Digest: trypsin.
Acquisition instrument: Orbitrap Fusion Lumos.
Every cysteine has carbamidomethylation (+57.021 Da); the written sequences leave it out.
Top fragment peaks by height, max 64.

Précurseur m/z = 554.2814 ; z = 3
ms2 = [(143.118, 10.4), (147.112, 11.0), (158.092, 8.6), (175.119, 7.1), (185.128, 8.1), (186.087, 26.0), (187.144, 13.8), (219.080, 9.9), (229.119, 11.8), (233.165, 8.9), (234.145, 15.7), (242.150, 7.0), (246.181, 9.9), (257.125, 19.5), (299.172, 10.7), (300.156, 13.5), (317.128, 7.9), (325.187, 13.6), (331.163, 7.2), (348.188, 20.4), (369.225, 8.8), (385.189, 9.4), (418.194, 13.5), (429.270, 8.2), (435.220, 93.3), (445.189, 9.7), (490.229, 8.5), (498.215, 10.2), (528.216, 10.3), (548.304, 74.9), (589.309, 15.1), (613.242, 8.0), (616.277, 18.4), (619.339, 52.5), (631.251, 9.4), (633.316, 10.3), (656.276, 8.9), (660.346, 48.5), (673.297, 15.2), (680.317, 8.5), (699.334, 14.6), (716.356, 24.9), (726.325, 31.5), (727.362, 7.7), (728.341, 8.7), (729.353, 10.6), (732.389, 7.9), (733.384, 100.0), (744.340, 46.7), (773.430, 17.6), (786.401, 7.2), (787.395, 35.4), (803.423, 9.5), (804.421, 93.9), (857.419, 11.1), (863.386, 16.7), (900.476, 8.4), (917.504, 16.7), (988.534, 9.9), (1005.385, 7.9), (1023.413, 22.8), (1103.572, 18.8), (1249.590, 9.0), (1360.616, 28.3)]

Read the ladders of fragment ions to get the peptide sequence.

The precursor sits at m/z 554.2814 with charge 3+, so the neutral mass is 1659.822 Da.

The y ladder begins at 19.018 (water plus a proton) and is read from the C-terminus:
y1 147.112: +128.094 = K
y2 234.145: +87.033 = S
y3 348.188: +114.043 = N
y4 435.220: +87.032 = S
y5 548.304: +113.084 = L/I
y6 619.339: +71.035 = A
y7 733.384: +114.045 = N
y8 804.421: +71.037 = A
y9 917.504: +113.083 = L/I
y10 988.534: +71.030 = A
y11 1103.572: +115.038 = D
Delta (MH+ - last y): 557.26 = unidentified residues

Reading from the N-terminal end, the b series starts at a proton (1.007):
b 257.125: +256.118 = maybe Q + Q
b 445.189: +188.064 = possibly G + M, or S + T
b 673.297: +228.108 = possibly D + L/I, or E + V, or M + P
b 744.340: +71.043 = A
b 857.419: +113.079 = L/I

Between the cleavages of b 445.189 and y 1103.572, by the precursor mass: 113.08 = L/I

Combined: <gap 256.118><gap 188.064>LDALANALSNSK. These steps give only the mass of each gap. L is written for L/I.

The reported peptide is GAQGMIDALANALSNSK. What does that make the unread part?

GAQ weighs 256.117, for the gap of 256.118.
GM weighs 188.062, for the gap of 188.064.
Total: 1659.825 Da calculated, 1659.822 Da from the precursor.

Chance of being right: 99%
Fragment ions: y1 (147.112), QG-CO internal (158.092), AL internal (185.128), QG internal (186.087), ID internal (229.119), y2 (234.145), b3 (257.125), LAN internal (299.172), IDA internal (300.156), QGM internal (317.128), y3-NH3 (331.163), y3 (348.188), y4-NH3 (418.194), y4 (435.220), b5 (445.189), y5 (548.304), y6 (619.339), b7-NH3 (656.276), b7 (673.297), y7-NH3 (716.356), b8-H2O (726.325), y7 (733.384), b8 (744.340), y8-NH3 (787.395), y8 (804.421), b9 (857.419), y9-NH3 (900.476), y9 (917.504), y10 (988.534), y11 (1103.572)